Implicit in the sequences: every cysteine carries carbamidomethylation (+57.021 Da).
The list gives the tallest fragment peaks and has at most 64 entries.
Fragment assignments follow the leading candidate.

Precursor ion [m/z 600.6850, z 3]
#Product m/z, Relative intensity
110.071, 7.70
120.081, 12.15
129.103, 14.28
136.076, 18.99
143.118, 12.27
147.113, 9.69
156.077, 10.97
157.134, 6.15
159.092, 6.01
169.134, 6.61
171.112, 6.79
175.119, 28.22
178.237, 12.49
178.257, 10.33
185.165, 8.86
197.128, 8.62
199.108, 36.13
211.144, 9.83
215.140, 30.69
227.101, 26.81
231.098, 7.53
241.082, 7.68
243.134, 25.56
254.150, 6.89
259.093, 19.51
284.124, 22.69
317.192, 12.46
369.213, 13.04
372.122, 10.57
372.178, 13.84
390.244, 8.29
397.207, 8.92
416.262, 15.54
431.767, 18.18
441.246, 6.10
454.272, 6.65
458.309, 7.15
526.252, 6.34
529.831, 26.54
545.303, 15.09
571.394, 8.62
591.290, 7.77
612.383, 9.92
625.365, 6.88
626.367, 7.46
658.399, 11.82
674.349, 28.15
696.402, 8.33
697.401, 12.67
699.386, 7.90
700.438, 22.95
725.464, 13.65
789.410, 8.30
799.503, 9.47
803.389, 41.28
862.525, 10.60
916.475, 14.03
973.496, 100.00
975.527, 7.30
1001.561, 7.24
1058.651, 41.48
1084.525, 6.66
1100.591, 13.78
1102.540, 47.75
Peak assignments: y1 +R (175.119); y6 (612.383); y7 +L (725.464); y8 +H (862.525); y8(2+) (431.767); y10 +PV (1058.651); y10(2+) (529.831); y13(2+) +TGV (658.399); b2 +LE (243.134); b3 +E (372.178); a2 (215.140); GVP internal (254.150); imm H (110.071)
Shortlist:
#1 LEELTGVPVHLIAVGPR | confident, 99%
Share of listed intensity explained: 25%
Bonds covered: 8 of 16
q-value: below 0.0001
Observed mass: 1799.033 Da
Residues the ladder does not order: L1-E2, T5-V7, P8-V9, I12-P16

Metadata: Derived from Moorella thermoacetica ATCC 39073. Sample details: strain: ATCC 39073. Digest: trypsin. The instrument in this experiment was Orbitrap Fusion Lumos; ions were fragmented by HCD.